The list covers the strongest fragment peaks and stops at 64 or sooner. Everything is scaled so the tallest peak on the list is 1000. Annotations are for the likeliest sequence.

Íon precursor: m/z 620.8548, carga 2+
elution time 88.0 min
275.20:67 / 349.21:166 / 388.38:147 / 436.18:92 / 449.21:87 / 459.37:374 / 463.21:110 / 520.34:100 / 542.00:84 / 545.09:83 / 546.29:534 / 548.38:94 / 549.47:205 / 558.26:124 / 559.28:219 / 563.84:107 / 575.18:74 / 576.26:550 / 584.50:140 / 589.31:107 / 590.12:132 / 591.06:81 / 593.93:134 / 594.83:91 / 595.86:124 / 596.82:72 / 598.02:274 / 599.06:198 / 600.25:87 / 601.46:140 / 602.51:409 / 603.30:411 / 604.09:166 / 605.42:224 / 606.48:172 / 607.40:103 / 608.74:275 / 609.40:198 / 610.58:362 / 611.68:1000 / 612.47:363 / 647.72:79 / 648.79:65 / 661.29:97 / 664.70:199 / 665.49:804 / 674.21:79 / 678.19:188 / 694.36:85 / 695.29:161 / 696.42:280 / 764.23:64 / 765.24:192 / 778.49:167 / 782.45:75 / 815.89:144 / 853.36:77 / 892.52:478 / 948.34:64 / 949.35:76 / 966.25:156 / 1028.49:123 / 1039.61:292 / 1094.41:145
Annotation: 665.49 = y6, 778.49 = y7, 892.52 = y8, 1039.61 = y9, 520.34 = y9^2, 563.84 = y10^2, 349.21 = b3, 463.21 = b4, 576.26 = b5, 558.26 = b5-H2O, 559.28 = b5-NH3, 611.68 = p-H2O^2
First choice: NSFNILSAIQK[+6.0201] [firm]
Modifications: a heavy SILAC label on K11 | Chemical formula: C49[13C]6H91N15O17 | Theoretical neutral mass: 1239.6919 Da | Share of listed intensity explained: 33% | Bonds covered: 5 of 10 | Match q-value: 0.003 | Protein: ATP-dependent RNA helicase DBP5 (DBP5, P20449) | Taxon: Saccharomyces cerevisiae | Order taken from the database: L6-K11

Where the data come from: The sample originates from Saccharomyces cerevisiae. Sample conditions: material: daughter cells; treatment: alpha-factor synchronization; time: one cell cycle after G1 release; fraction: fraction 22. Enzyme: trypsin. The mass spectrometer used for acquisition was LTQ Orbitrap. Fragment tolerance: 0.5 m/z.